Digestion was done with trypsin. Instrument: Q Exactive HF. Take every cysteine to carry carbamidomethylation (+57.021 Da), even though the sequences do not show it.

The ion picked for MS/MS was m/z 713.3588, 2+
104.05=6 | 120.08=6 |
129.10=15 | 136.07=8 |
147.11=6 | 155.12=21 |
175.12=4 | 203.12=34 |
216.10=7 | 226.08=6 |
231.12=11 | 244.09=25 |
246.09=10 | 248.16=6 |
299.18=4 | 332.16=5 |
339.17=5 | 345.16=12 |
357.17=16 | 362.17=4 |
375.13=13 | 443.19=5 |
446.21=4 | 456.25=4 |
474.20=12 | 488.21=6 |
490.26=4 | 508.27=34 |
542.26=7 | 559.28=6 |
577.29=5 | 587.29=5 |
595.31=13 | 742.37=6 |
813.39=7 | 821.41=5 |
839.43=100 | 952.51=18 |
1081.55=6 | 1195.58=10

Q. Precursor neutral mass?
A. The calculation (m/z − 1.00728) × 2 returns 1424.703 Da.

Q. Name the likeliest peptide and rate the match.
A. VMNELPFSPYTK
Chance of being right: 99%

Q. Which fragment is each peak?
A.
m/z 104.05: imm. M
m/z 120.08: imm. F
m/z 129.10: y1-H2O
m/z 136.07: imm. Y
m/z 147.11: y1
m/z 203.12: a2
m/z 216.10: int(NE-CO)
m/z 226.08: int(NE-H2O)
m/z 231.12: b2
m/z 244.09: int(NE)
m/z 246.09: int(MN)
m/z 248.16: y2
m/z 332.16: int(PFS)
m/z 339.17: int(NEL-H2O)
m/z 345.16: b3
m/z 357.17: int(NEL)
m/z 362.17: int(PYT)
m/z 375.13: int(MNE)
m/z 446.21: a4
m/z 474.20: b4
m/z 488.21: int(MNEL)
m/z 490.26: y4-H2O
m/z 508.27: y4
m/z 559.28: a5
m/z 577.29: y5-H2O
m/z 587.29: b5
m/z 595.31: y5
m/z 742.37: y6
m/z 813.39: b7-H2O
m/z 821.41: y7-H2O
m/z 839.43: y7
m/z 952.51: y8
m/z 1081.55: y9
m/z 1195.58: y10